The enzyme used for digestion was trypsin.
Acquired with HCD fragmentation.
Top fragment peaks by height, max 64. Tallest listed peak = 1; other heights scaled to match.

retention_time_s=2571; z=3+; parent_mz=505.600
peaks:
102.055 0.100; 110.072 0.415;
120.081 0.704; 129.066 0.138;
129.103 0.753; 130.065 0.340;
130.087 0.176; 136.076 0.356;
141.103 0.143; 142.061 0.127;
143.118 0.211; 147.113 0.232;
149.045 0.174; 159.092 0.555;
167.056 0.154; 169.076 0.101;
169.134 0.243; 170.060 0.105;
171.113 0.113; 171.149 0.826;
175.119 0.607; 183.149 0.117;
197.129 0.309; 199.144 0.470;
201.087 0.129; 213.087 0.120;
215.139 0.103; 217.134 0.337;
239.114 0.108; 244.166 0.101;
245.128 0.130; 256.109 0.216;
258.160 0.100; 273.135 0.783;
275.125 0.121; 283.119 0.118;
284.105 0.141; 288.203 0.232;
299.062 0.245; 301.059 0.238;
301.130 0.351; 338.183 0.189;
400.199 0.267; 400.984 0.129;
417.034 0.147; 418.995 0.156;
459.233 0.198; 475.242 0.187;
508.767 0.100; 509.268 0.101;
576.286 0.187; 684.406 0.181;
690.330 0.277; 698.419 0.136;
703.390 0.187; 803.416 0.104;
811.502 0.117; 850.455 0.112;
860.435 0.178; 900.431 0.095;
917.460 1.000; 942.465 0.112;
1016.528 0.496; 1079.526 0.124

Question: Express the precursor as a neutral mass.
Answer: 1513.778 Da, obtained as 3 × (m/z − 1.00728).

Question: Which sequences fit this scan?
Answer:
1. NWVVVGGLNTHYR, almost certain, 99%

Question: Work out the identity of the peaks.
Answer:
917.460 → y8
171.149 → internal VV-CO
273.135 → a2
175.119 → y1
159.092 → immonium W
1016.528 → y9
199.144 → internal VV
110.072 → immonium H
136.076 → immonium Y
301.130 → b2
690.330 → y5
400.199 → b3
143.118 → internal GL-CO
459.233 → y8^2
338.183 → y2
475.242 → y3
576.286 → y4
860.435 → y7
284.105 → b2-NH3
283.119 → b2-H2O
171.113 → internal GL
239.114 → internal TH
803.416 → y6
509.268 → y9^2 M+1
508.767 → y9^2
900.431 → y8-NH3

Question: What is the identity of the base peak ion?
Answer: That peak, m/z 917.460, is y8: the last 8 residues (GGLNTHYR), charge 1+.

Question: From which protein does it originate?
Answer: Large ribosomal subunit protein uL24m (MRPL24, Q96A35, Homo sapiens), residues 84 to 96.

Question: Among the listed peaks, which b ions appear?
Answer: b2 and b3.

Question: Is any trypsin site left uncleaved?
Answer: The peptide contains none.